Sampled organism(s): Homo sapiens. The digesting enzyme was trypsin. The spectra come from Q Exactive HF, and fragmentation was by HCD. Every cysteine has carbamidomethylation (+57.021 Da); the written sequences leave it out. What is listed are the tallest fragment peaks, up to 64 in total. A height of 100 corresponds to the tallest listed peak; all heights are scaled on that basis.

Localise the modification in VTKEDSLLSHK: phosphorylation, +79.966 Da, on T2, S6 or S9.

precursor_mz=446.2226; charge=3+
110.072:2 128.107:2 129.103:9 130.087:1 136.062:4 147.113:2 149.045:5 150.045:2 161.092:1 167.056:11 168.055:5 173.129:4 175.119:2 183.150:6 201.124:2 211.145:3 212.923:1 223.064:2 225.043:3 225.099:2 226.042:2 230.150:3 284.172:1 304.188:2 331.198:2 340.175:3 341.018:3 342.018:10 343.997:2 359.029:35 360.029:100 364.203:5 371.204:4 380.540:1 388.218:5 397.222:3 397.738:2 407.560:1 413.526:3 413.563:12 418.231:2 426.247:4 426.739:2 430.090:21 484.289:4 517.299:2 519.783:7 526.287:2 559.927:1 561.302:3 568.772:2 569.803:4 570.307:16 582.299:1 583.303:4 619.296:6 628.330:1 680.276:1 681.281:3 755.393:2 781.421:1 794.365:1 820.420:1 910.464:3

Compatible with y3 at 371.204 and y4 at 484.289: S6. Not compatible: S9. The observation of b2 at 201.124 and y9++ at 568.772 is consistent with S6 and inconsistent with T2. The answer is S6, corresponding to VTKEDS[Phospho]LLSHK.

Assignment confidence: 99%
Annotated peaks:
570.307 y10-H3PO4++
413.563 precursor-H3PO4+++
129.103 y1-H2O
519.783 y9-H3PO4++
619.296 y10++
173.129 a2
371.204 y3
484.289 y4
910.464 y8-H3PO4
147.113 y1
201.124 b2
755.393 b7-H3PO4
110.072 H immonium
568.772 y9++
130.087 y1-NH3
781.421 y7-H3PO4
284.172 y2